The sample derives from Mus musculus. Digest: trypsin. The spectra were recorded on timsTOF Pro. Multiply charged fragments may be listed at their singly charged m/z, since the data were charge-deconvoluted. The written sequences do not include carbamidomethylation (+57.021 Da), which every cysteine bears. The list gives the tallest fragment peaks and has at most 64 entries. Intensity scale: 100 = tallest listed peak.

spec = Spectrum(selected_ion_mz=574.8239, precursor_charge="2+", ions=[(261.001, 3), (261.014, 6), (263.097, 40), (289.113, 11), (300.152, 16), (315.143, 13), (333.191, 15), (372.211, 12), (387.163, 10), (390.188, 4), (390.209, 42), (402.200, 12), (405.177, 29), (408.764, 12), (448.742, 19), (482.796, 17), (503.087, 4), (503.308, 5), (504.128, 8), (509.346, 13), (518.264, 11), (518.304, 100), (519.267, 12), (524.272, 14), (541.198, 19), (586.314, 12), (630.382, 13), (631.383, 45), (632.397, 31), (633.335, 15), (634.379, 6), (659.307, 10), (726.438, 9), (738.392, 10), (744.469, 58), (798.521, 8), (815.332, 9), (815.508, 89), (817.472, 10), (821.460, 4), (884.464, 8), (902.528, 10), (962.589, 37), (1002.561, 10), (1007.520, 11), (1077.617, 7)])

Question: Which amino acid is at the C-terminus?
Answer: Residue: lysine (K).

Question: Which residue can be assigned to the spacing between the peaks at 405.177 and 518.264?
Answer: The gap equals 113.087 and corresponds to leucine or isoleucine (L/I), which has a residue mass of 113.084.

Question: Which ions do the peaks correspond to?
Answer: 333.191: y2; 387.163: b4-H2O; 390.209: y3; 405.177: b4; 518.264: b5; 518.304: y4; 631.383: y5; 744.469: y6; 815.508: y7; 962.589: y8; 1077.617: y9

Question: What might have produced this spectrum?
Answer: ADFALIKGWK
Confidence: 0.99

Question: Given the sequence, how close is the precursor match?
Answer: From the calculated m/z, 574.8268, an error of -5.0 ppm follows.

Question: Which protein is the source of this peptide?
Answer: Succinyl-CoA:3-ketoacid coenzyme A transferase 2A, mitochondrial (Oxct2a, Q9JJN4), residues 205 to 214 (shared; other genes: 1).

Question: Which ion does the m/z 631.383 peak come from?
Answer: m/z 631.383 = y5; the last 5 residues (IKGWK), charge 1+.

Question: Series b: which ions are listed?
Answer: b4 and b5.